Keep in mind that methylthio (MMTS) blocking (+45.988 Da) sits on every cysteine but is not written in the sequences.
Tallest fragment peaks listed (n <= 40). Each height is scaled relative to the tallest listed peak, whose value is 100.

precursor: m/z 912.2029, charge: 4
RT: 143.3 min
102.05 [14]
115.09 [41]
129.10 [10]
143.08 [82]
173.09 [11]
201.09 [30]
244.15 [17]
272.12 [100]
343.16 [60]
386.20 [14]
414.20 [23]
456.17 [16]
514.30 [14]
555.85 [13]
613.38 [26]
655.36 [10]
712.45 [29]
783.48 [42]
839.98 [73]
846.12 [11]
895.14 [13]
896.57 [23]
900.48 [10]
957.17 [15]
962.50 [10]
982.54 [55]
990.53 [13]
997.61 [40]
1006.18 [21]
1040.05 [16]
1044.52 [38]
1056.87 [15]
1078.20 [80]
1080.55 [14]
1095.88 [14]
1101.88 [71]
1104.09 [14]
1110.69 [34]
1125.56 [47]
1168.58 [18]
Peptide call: AAEAATDM(ox)WFSELKDPGMPEDNILTLAVVNRPK - almost certain
Molecular formula: C160H253N41O52S2
Precursor mass error: -0.8 ppm
Bond coverage: 19 of 32
Source protein: Venom allergen/ancylostoma secreted protein-like 3 isoform 1 (G4XWX0)
Position in protein: 348-380
Species: Heligmosomoides polygyrus
Matched peaks: 613.38 [y(5)], 712.45 [y(6)], 783.48 [y(7)], 896.57 [y(8)], 997.61 [y(9)], 1110.69 [y(10)], 555.85 [y(10)^2], 839.98 [y(15)^2], 982.54 [y(18)^2], 655.36 [y(18)^3], 1040.05 [y(19)^2], 1104.09 [y(20)^2], 846.12 [y(23)^3], 895.14 [y(24)^3], 957.17 [y(25)^3], 1006.18 [y(26)^3], 1044.52 [y(27)^3], 1078.20 [y(28)^3], 1101.88 [y(29)^3], 1125.56 [y(30)^3], 1168.58 [y(31)^3], 143.08 [b(2)], 272.12 [b(3)], 343.16 [b(4)], 414.20 [b(5)], 129.10 [y(1)-H2O], 115.09 [a(2)], 386.20 [a(5)], 173.09 [AT internal], 201.09 [AE internal], 456.17 [PEDN internal], 102.05 [Imm-E]

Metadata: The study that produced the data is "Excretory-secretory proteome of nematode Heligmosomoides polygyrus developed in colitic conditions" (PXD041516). This sample is of Heligmosomoides polygyrus bakeri origin. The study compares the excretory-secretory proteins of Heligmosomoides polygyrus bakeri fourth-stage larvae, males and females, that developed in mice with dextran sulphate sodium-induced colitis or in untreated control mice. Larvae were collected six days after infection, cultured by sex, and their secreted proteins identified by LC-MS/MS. Conditions of this sample: material: excretory-secretory products; time: L4 stage (6 days post infection). Proteins were subjected to digestion with trypsin. The instrument was LTQ Orbitrap Elite.